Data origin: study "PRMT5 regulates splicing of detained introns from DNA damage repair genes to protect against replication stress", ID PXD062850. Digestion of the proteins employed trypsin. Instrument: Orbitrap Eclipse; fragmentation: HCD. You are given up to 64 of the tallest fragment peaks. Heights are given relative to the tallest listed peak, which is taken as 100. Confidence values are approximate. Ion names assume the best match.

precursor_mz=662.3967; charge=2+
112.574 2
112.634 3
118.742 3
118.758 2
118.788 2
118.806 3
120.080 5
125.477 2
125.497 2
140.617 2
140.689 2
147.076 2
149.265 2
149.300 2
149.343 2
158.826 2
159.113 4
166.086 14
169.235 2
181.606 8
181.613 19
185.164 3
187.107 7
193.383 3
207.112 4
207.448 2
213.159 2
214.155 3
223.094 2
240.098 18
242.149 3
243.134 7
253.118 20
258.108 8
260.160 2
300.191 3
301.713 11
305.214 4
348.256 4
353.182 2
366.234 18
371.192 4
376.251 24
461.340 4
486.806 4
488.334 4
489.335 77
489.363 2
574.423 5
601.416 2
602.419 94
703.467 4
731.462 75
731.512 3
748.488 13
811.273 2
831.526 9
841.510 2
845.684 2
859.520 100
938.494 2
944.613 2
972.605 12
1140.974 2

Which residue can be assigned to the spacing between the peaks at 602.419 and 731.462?
A difference of 129.043 is observed; it matches glutamate (E), residue mass 129.043.

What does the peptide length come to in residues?
It has 9 residues.

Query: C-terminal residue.
The residue is phenylalanine (F).

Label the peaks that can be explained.
859.52 b5
602.42 b3
489.34 b2
731.46 b4
376.25 b1
253.12 y2
240.10 int(EQ-H2O)
166.09 y1
972.61 b6
831.53 a5
258.11 int(EQ)
243.13 int(LE)
187.11 int(VS)
574.42 a3
120.08 F immonium
703.47 a4
305.21 whole tag
461.34 a2
159.11 int(VS-CO)
371.19 int(LEQ)
348.26 a1
214.16 int(QL-CO)
185.16 int(LV-CO)
300.19 int(LVS)
242.15 int(QL)
213.16 int(LV)
944.61 a6
841.51 b5-H2O
353.18 int(LEQ-H2O)

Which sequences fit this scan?
(tmtpro)-ALLEQLVSF (0.99)

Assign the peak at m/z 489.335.
The signal at m/z 489.335 is annotated b2: the first 2 residues (AL), charge 1+.

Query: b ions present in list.
b1, b2, b3, b4, b5 and b6.

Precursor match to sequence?
Taking 662.3958 as the calculated m/z, the error equals +1.4 ppm.

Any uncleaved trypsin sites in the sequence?
No missed cleavages.